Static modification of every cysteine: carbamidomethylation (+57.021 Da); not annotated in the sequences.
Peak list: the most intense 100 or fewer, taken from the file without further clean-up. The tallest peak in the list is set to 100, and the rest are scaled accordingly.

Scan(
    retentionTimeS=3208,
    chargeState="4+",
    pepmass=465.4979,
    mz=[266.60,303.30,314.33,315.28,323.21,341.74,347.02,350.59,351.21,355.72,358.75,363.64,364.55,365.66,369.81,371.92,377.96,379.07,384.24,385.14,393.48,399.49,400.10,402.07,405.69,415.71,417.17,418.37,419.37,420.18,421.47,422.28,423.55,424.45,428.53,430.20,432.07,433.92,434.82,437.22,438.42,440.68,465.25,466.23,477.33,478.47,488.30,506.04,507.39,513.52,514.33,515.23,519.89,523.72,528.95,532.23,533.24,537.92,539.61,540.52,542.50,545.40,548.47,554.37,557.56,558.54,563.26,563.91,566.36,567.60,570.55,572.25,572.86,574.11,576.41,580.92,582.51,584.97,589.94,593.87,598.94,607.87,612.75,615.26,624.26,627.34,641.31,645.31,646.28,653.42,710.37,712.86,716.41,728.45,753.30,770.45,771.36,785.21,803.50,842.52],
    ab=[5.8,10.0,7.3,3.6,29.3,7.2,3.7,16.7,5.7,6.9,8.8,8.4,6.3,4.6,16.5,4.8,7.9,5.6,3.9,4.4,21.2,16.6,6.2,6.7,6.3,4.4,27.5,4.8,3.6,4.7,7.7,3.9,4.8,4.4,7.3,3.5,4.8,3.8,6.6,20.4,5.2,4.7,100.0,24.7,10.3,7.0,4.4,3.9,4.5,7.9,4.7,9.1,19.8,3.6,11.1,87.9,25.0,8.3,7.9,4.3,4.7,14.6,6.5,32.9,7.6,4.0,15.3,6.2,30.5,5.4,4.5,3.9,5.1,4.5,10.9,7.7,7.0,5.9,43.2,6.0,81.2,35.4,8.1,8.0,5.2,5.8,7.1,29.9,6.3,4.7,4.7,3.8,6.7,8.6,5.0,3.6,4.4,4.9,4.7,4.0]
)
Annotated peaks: 303.30 y(2); 417.17 y(3); 532.23 y(4); 645.31 y(5); 323.21 y(5)^2+; 716.41 y(6); 358.75 y(6)^2+; 537.92 y(10)^2+; 566.36 y(11)^2+; 615.26 b(7); 728.45 b(8); 393.48 b(9)^2+; 842.52 b(10); 607.87 b(14)^2+; 515.23 y(4)-NH3; 598.94 b(14)-H2O^2+; 528.95 b(12)^2+ or y(10)-H2O^2+; 418.37 y(3) iso1; 533.24 y(4) iso1; 646.28 y(5) iso1
Putative peptide: GGSLKGDIGGLTSALDNQR
Conf.: 0.99
Mods: none
Calculated monoisotopic mass: 1857.9545 Da
Matched intensity: 39%
Cleavages seen: 9 of 18
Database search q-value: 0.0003
Source protein: Voltage-dependent R-type calcium channel subunit alpha-1E (Cacna1e, Q61290)
Residues: 854-872
Species: Mus musculus
Precursor neutral mass: 1857.962 Da

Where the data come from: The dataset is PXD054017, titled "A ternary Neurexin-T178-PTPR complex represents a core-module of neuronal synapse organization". Species in the dataset: Mus musculus and Rattus norvegicus. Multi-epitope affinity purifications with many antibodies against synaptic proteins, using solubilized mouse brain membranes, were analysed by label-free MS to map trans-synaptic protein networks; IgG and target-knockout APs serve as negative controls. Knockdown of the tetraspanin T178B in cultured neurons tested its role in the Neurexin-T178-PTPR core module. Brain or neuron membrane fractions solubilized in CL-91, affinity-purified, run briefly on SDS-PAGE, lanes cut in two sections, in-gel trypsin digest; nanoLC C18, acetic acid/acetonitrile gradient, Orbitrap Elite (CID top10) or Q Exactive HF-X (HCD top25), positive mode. Conditions of this sample: material: brain membrane fraction; treatment: affinity purification with anti-CAC1E; method: Orbitrap Elite, CID top10. Digestion protease: trypsin. Fragmentation type: CID. Fragments were measured at unit resolution, so match them within 0.5 m/z.